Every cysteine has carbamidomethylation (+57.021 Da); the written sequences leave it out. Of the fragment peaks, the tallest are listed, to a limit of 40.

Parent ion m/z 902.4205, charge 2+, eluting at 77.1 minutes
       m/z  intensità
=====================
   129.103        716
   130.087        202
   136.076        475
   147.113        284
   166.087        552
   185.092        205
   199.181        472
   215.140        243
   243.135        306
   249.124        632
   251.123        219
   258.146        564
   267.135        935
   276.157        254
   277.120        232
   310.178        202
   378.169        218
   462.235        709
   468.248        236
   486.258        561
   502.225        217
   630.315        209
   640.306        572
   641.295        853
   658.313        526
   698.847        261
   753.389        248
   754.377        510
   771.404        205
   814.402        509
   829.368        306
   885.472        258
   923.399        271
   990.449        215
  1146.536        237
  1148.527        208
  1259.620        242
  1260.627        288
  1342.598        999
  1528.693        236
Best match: MFEHIRPGCVDWEK
Match probability: 90%
Modifications: only the fixed ones; Molecular formula: C80H118N22O22S2; Matched intensity: 45%; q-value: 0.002; Source protein: Uncharacterized protein (NEMVEDRAFT_v1g167354, A7S7E1); Measured neutral mass: 1802.826 Da; Residues whose order the peaks leave open: M1-E3, P7-D11
Matched peaks: y1 +K 147.113 | y2 +E 276.157 | y3 +W 462.235 | y8 990.449 | y9 +R 1146.536 | y10 +I 1259.620 | y10++ 630.315 | y11++ +H 698.847 | b5 658.313 | b6 +R 814.402 | b11 1342.598 | b12 +W 1528.693 | b13++ +E 829.368 | y1-H2O 129.103 | y1-NH3 130.087 | y2-H2O 258.146 | a2 251.123 | y10 M+1 1260.627

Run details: The sample was prepared from Nematostella vectensis. Sample details: material: whole polyps (3 females pooled); strain: North Carolina population; treatment: control (20 °C, normal conditions). Digestion protease: trypsin. Instrument: Q Exactive; fragmentation: HCD.